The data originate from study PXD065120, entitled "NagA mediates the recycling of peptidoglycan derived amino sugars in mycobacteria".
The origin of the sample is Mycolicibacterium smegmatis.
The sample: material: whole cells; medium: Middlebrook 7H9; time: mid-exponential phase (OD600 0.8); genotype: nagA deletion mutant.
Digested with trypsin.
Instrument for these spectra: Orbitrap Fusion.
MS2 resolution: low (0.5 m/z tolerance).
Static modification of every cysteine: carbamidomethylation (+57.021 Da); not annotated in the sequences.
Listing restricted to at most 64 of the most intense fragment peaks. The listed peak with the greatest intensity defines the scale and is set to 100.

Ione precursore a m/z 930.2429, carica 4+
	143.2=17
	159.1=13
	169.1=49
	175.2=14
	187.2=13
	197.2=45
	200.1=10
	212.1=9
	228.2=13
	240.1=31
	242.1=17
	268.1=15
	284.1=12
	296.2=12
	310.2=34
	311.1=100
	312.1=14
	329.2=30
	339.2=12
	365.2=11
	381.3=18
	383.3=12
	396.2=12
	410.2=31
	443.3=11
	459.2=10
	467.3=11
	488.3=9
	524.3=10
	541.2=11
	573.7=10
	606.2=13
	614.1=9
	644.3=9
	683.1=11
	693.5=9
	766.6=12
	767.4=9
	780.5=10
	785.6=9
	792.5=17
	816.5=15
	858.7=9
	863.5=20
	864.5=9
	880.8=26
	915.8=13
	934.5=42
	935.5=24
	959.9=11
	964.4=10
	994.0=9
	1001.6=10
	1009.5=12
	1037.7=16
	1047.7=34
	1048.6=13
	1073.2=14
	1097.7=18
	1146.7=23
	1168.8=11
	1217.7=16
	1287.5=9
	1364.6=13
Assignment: AAVSVPVIASGGAGAVEHFAPAVQAGADAVLAASVFHFR
ID confidence: confident
Next best: none
Formula: C169H261N47O48
Calculated mass: 3716.9427 Da
Matched intensity: 45%
Bonds covered: 16 of 38
Source protein: Imidazole glycerol phosphate synthase subunit HisF (hisF, A0QX87)
Location: 204-242
Taxon: Mycolicibacterium smegmatis
Measured neutral mass: 3716.942 Da
Labelled peaks: 143.2 b2 | 175.2 y1 | 242.1 b3 | 311.1 b4-H2O | 329.2 b4 | 410.2 b5-H2O | 459.2 y3 | 524.3 y9^2+ | 606.2 y4 | 766.6 y15^2+ | 792.5 y6 | 863.5 y7 | 864.5 y7 M+1 | 915.8 y18^2+ | 934.5 y8 | 935.5 y8 M+1 | 1047.7 y9 | 1048.6 y9 M+1 | 1073.2 y21^2+ | 1097.7 y34^3+ | 1146.7 y10 | 1217.7 y11